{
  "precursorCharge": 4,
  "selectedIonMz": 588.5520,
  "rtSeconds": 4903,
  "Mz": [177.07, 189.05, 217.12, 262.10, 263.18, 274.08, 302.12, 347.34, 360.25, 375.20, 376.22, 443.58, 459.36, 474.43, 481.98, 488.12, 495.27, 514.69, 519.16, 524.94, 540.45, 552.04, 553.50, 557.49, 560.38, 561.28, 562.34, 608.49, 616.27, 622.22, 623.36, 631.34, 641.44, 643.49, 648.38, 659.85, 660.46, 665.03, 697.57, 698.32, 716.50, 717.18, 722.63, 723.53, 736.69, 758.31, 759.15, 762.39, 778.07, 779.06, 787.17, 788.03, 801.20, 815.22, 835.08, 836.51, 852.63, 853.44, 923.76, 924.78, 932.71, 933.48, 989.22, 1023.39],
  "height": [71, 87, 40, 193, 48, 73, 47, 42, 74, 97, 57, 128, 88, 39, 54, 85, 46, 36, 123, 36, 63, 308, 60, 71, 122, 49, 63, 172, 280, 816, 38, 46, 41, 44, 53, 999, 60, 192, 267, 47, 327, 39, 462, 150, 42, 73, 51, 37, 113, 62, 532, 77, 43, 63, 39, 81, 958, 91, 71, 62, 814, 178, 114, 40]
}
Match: [+57.0215]-FGIIC[+57.0215]MEDLIHEIYTVGKR
Estimated confidence: 75%
Lower-ranked matches: none of these (prob. 25%)
Marked peaks:
360.25  y3
459.36  y4
560.38  y5
836.51  y7
552.04  y9++
608.49  y10++
665.03  y11++
443.58  y11+++
722.63  y12++
787.17  y13++
852.63  y14++
932.71  y15++
622.22  y15+++
989.22  y16++
659.85  y16+++
697.57  y17+++
716.50  y18+++
262.10  b2
375.20  b3
648.38  b5
1023.39  b8
758.31  b12++
778.07  y13-H2O++
177.07  a1
616.27  b10-H2O++ or y15-H2O+++
561.28  y5 isotope

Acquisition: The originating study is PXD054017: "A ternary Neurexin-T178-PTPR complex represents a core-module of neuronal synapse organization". Species in the dataset: Mus musculus and Rattus norvegicus. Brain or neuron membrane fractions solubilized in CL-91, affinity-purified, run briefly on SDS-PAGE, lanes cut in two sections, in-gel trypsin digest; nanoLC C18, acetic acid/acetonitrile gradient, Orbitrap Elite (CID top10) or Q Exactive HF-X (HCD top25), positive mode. Sample details: material: brain membrane fraction; treatment: affinity purification with anti-GBRG2; method: Orbitrap Elite, CID top10. Digestion was done with trypsin. How were the ions fragmented? By CID. Low-resolution MS/MS; allow 0.5 m/z on fragment masses.